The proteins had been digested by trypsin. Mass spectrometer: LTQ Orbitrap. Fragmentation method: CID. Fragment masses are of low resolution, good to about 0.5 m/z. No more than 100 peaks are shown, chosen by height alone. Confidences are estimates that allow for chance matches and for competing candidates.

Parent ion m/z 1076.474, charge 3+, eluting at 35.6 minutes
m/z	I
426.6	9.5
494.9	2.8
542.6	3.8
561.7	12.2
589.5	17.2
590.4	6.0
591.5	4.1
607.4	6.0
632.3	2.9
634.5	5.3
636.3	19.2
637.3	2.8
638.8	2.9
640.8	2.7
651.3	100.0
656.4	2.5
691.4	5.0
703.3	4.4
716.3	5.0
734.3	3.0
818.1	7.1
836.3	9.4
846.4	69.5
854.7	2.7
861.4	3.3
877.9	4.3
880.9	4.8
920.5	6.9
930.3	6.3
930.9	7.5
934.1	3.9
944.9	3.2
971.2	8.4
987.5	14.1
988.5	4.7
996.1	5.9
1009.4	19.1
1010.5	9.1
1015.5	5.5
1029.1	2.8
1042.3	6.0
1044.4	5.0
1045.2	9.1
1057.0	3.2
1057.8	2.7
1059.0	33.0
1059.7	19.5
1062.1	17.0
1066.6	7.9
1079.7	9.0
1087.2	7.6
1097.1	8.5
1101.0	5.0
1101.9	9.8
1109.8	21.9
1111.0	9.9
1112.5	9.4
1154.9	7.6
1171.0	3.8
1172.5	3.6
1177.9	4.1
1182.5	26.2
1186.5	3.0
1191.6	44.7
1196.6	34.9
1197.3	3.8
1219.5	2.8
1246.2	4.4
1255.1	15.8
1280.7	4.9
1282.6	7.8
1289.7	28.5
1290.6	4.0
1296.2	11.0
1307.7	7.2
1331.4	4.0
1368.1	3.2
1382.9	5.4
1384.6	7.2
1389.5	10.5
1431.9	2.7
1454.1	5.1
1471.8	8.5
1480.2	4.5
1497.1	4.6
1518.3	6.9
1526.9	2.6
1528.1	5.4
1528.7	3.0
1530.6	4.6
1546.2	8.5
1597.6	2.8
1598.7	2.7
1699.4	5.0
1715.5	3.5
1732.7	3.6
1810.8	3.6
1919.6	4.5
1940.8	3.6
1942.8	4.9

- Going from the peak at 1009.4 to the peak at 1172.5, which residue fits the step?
  Peak-to-peak difference 163.1; matches tyrosine (Y), residue mass 163.1.

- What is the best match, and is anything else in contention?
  {"GNYEGESVNM[Oxidation]GTLEDSGGQNYYPINAEFR": 0.99}

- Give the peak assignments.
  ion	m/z
y5	636.3
y5 M+1	637.3
b8	836.3
y7	846.4
y16^2	930.3
b19^2	971.2
y8	1009.4
y8 M+1	1010.5
b21^2	1109.8
y9	1172.5
b22-H2O^2	1182.5
b22^2	1191.6
y21^2	1196.6
y22^2	1246.2
y23^2	1289.7
b26^2	1389.5
y12	1471.8

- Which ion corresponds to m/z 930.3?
  m/z 930.3 corresponds to y16^2, i.e. the last 16 residues (EDSGGQNYYPINAEFR), charge 2+.

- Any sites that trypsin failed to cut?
  No missed cleavages.

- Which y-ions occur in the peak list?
  y5, y7, y8, y9, y12, y16, y21, y22 and y23.

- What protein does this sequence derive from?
  Peptidoglycan hydrolase (C8U37_109147, A0A2T5IKN3), residues 122 to 150.